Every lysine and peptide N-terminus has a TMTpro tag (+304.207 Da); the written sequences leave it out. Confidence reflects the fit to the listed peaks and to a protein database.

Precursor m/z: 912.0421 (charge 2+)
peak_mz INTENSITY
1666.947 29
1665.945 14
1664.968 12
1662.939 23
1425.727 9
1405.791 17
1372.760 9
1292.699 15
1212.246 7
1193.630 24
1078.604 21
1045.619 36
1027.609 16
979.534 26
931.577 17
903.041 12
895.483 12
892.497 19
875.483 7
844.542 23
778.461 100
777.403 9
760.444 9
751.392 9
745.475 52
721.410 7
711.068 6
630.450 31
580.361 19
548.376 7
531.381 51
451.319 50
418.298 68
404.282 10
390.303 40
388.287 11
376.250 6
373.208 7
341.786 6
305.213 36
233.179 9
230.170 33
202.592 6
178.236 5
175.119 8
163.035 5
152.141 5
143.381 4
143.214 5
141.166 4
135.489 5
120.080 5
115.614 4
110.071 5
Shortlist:
- ILVDVSNPTEK (99%)
Mods: only the fixed ones | Formula: C69[13C]14H141N15[15N]4O25 | Monoisotopic mass: 1822.0697 Da | Explained intensity: 71% | Bonds covered: 9 of 10 | Protein match: Metalloreductase STEAP3 (Steap3, Q8CI59) | Location: 110-120 | Protein's organism: Mus musculus | Neutral mass: 1822.070 Da | Stretches of unproven order: P8-T9
Fragment matches:
tag ion	305.213
a1	390.303
b1	418.298
y1	451.319
b2	531.381
y2	580.361
b3	630.450
b4	745.475
y4-H2O	760.444
y4	778.461
b5	844.542
y5-NH3	875.483
y5	892.497
prec-H2O(2+)	903.041
b6	931.577
y6	979.534
b7-H2O	1027.609
b7	1045.619
y7	1078.604
y8	1193.630
y9	1292.699
b10	1372.760
y10	1405.791

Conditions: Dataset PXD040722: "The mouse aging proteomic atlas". Organism: Mus musculus. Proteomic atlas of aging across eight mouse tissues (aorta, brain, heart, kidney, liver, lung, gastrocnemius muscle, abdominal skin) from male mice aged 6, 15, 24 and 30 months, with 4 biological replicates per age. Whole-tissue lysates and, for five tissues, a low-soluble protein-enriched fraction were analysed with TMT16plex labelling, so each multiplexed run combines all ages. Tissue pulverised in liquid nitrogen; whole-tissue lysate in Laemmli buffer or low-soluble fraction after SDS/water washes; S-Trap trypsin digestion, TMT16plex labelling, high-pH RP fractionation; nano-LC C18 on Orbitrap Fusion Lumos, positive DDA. Conditions of this sample: strain: C57BL/6J; genotype: wild type; mixed in run: ages 6, 15, 24 and 30 months. Enzyme used for proteolysis: trypsin. The instrument used was Orbitrap Fusion Lumos.